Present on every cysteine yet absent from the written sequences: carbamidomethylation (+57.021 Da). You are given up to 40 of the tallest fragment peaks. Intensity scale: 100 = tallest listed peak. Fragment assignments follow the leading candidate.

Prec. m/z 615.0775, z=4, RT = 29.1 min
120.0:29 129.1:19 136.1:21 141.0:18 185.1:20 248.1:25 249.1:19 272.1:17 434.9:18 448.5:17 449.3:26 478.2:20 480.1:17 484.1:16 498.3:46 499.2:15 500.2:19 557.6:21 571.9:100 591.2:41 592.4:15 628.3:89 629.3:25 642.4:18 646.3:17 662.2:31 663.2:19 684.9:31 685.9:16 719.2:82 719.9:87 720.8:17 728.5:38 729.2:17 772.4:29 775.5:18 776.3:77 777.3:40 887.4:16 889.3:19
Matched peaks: 571.9: b10(2+), 628.3: b11(2+), 776.3: y7, 498.3: b9(2+), 591.2: y5, 777.3: y7 M+1, 728.5: b13(2+), 662.2: y6, 684.9: b12(2+), 772.4: y14-H2O(2+), 120.0: immonium F, 248.1: y2, 185.1: b2, 478.2: y4, 889.3: y8 or b16-H2O(2+), 129.1: y1-H2O, 592.4: y5 M+1
Peptide: IANHEHGHVFLISLLNALDDTK
Reliability: confident, 99%
Alternatives: none
Elemental formula: C110H173N31O33; Calculated monoisotopic mass: 2456.2812 Da; Intensity explained: 54%; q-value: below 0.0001; Species: Drosophila melanogaster; Neutral mass: 2456.281 Da; Residues whose order the peaks leave open: I1-A2, N3-V9, T21-K22

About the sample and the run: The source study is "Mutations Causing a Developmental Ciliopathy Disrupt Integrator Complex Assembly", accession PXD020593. Species in the dataset: Drosophila melanogaster and Homo sapiens. Enzyme: trypsin. The instrument used was Orbitrap Fusion. MS2 resolution: low (0.5 m/z tolerance).